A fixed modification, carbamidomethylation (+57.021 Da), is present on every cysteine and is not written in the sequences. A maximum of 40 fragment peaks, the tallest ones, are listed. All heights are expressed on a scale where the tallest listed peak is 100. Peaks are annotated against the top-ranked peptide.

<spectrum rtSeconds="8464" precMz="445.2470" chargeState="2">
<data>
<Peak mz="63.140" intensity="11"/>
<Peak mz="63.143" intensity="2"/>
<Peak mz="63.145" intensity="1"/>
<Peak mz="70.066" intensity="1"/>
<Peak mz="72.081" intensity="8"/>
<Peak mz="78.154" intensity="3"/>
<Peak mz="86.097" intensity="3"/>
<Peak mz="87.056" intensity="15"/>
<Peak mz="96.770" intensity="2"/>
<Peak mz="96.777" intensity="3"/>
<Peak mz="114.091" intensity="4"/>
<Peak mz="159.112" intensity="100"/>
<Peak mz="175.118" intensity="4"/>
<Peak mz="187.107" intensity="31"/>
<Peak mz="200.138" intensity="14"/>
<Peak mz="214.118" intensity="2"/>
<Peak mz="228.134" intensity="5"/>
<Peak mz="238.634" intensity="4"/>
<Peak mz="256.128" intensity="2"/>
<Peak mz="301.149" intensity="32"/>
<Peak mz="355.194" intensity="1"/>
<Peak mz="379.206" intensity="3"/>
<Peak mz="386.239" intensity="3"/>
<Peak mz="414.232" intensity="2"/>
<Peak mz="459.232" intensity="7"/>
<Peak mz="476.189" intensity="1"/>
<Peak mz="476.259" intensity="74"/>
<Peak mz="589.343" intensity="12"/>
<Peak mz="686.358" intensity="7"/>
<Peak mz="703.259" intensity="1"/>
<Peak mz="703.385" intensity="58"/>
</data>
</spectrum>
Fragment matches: 175.118 -> y1 +R, 379.206 -> y3 +GF, 476.259 -> y4 +P, 238.634 -> y4^2, 589.343 -> y5 +L, 703.385 -> y6 +N, 187.107 -> b2 +SV, 301.149 -> b3 +N, 414.232 -> b4 +L, 459.232 -> y4-NH3, 686.358 -> y6-NH3, 159.112 -> a2, 386.239 -> a4, 200.138 -> internal NL-CO, 214.118 -> internal VN, 228.134 -> internal NL, 70.066 -> imm. P, 72.081 -> imm. V, 86.097 -> imm. L/I, 87.056 -> imm. N
Likeliest peptide: SVNLPGFR
ID confidence: firm, 99%
Other possibilities: -
Modified residues: none | Molecular formula: C40H64N12O11 | Monoisotopic mass: 888.4818 Da | Precursor mass error: -2.6 ppm | Intensity explained: 93% | Cleavages seen: 5 of 7 | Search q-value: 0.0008 | Residues whose order the peaks leave open: S1-V2, G6-F7

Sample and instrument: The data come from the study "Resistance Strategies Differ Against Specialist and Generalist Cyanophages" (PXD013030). Conditions of this sample: organism: Synechococcus; treatment: cyanophage infection. The digestion used trypsin. These are HCD spectra acquired on Q Exactive.